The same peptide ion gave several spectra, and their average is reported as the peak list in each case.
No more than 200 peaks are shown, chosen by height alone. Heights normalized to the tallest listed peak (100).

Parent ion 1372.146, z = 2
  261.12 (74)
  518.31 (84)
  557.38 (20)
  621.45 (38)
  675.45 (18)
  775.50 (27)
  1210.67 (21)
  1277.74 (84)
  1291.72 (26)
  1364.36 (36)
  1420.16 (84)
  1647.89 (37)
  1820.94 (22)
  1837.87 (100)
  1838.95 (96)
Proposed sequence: M(ox)LQPSFGEPGQC(cam)FALQGSNGFVEVK (weak, 60%)
Peaks accounted for: [(261.12, "b2"), (621.45, "y5"), (775.50, "y7-NH3"), (1820.94, "y17-NH3"), (1837.87, "y17"), (1838.95, "y17 isotope")]

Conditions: Sample origin: Zea mays. The fragmentation method was HCD. Fragment m/z values are accurate only to about 0.5.